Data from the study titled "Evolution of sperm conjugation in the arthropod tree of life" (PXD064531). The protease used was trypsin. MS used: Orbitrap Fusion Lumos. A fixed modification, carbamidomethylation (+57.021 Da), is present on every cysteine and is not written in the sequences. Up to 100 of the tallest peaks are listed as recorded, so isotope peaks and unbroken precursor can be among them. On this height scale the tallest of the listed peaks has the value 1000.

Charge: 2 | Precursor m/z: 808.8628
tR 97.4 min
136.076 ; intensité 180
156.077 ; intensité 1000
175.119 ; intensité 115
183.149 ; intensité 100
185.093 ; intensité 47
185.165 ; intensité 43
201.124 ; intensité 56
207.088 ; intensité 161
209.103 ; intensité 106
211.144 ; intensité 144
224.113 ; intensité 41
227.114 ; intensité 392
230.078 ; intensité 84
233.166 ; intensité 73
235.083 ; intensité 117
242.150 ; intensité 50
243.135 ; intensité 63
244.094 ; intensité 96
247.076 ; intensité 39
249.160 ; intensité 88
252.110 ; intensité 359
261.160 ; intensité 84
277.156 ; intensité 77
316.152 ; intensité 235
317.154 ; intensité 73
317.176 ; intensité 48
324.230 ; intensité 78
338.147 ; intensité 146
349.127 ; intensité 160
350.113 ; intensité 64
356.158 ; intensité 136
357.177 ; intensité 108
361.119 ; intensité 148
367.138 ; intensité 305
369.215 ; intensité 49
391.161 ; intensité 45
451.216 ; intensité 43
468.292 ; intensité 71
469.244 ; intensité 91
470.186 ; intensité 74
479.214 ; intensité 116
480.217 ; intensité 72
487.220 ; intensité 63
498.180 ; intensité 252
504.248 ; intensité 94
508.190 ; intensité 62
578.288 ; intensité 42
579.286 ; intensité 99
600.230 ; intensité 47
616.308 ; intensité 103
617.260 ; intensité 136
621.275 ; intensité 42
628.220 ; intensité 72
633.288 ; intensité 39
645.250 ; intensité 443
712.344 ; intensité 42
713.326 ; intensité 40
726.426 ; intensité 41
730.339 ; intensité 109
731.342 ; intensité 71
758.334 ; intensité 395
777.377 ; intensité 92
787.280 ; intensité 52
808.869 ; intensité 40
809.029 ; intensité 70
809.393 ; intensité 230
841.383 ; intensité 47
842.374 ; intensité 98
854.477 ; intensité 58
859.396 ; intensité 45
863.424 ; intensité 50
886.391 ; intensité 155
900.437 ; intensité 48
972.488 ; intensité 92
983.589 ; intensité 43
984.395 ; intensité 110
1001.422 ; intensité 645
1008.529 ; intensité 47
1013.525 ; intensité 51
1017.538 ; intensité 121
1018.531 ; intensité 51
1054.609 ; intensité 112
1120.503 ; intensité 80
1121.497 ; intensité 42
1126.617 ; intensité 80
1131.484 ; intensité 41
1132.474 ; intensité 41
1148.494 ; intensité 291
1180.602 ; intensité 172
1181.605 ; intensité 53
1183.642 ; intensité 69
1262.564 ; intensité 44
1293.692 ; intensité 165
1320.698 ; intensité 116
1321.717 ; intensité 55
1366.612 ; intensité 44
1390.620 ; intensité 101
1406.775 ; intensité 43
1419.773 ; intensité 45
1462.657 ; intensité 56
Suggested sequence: HNDMFLQDFLEAH
Confidence: 0.99
Runners-up: none
PTMs: none
Elemental formula: C72H101N19O22S
Calculated mass: 1615.7089 Da
Share of listed intensity explained: 61%
Cleavages seen: 11 of 12
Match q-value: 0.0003
Assignments: 156.08 y1 | 1001.42 b8 | 645.25 b5 | 758.33 b6 | 227.11 y2 | 252.11 b2 | 367.14 b3 | 1148.49 b9 | 498.18 b4 | 349.13 b3-H2O | 886.39 b7 | 361.12 internal NDM | 338.15 y3-H2O | 356.16 y3 | 235.08 b2-NH3 | 984.40 b8-NH3 | 730.34 a6 | 357.18 internal LQD | 209.10 y2-H2O | 616.31 y5 | 1390.62 b11 | 842.37 y7-NH3 | 244.09 internal QD | 504.25 internal FLQD | 972.49 y8 | 469.24 y4 | 261.16 internal FL | 230.08 internal ND | 470.19 a4 | 233.17 internal FL-CO | 628.22 b5-NH3 | 731.34 a6 iso1 | 350.11 b3-NH3 | 243.14 internal LE | 508.19 internal NDMF | 1462.66 y12-NH3 | 242.15 internal LQ | 841.38 y7-H2O | 859.40 y7 | 391.16 internal QDF | 224.11 a2 | 808.87 prec(2+) | 713.33 y6-H2O | 247.08 internal DM